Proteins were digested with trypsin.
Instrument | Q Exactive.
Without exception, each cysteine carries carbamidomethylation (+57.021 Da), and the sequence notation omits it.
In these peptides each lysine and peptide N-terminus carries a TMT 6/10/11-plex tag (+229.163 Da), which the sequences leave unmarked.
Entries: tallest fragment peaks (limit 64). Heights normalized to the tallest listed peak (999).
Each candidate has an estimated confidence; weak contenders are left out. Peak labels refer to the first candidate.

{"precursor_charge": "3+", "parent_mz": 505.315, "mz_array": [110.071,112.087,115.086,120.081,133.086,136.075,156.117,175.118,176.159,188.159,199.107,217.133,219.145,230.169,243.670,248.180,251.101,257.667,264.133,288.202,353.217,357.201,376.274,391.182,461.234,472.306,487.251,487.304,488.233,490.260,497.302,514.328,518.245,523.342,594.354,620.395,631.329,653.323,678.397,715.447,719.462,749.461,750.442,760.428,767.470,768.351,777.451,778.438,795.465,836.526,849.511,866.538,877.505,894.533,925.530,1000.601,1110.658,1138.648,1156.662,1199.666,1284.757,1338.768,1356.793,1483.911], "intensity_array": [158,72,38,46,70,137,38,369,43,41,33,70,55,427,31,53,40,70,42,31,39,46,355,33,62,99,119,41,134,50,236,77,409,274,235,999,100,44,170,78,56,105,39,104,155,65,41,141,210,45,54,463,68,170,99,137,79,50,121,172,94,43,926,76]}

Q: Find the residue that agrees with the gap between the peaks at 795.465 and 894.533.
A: A difference of 99.068 is observed; it matches valine (V), residue mass 99.068.

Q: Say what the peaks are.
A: 112.087 immonium R-NH3 | 120.081 immonium F | 230.169 cleaved tag | 257.667 b2^2+ | 376.274 y1 | 497.302 b2-NH3 | 514.328 b2 | 523.342 y2 | 594.354 b3-NH3 | 620.395 y3 | 719.462 y4 | 767.470 a5 | 777.451 b5-H2O | 778.438 b5-NH3 | 795.465 b5 | 866.538 a6 | 877.505 b6-NH3 | 894.533 b6 | 1000.601 y7 | 1110.658 a8 | 1138.648 b8

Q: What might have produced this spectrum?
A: QRPPSVPFK, probability 0.99

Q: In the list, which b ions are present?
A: b2, b5, b6 and b8.

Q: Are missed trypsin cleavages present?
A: No missed cleavages.

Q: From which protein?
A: Hemicentin-1-like von Willebrand factor A domain-containing protein (NEMVEDRAFT_v1g242345, A7S2A9), residues 555 to 563.

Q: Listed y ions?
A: y1, y2, y3, y4 and y7.